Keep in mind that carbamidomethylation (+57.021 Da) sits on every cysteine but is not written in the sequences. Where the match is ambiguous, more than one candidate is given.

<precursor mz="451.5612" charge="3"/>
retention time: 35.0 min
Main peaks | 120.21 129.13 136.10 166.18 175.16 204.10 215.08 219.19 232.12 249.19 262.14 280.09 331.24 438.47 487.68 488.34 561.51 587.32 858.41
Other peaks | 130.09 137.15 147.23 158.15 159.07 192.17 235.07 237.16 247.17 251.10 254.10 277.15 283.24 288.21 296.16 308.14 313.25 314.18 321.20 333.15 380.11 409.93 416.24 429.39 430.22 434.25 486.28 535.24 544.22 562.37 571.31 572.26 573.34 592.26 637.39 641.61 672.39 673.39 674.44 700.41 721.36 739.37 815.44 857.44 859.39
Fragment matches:
175.16,y1 +R
331.24,y2 +R
166.18,y2²⁺
409.93,y7²⁺
438.47,y8²⁺ +G
487.68,y9²⁺ +V
561.51,y10²⁺ +F
641.61,y11²⁺ +C
232.12,b2 +AC
535.24,b5 +FVG
158.15,y1-NH3
313.25,y2-H2O
314.18,y2-NH3
486.28,y4-NH3
204.10,a2
120.21,imm. F
Match: ACFVGTITGDRR
Confidence in the match: 99%
Modified residues: only the fixed ones; Molecular formula: C56H93N19O18S; Precursor mass error: -3.6 ppm; Intensity explained: 38%; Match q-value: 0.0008; Source protein: Phosphoribosylformylglycinamidine synthase (PFAS, O15067); Protein positions: 586-597; Residues whose order the peaks leave open: T6-D10

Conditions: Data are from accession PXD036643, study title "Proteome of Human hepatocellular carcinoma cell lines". In terms of species, the sample is from Homo sapiens. Conditions of this sample: run type: fraction series; strain: HCCLM3; material: cultured cells; health: hepatocellular carcinoma; medium: DMEM with 10% fetal bovine serum; extract: whole-cell lysate tryptic peptides, high-pH reversed-phase fractionated; fraction: 5. The enzyme used for digestion was trypsin. Mass spectrometer Q Exactive HF, fragmentation HCD. Fragment masses are of low resolution, good to about 0.5 m/z.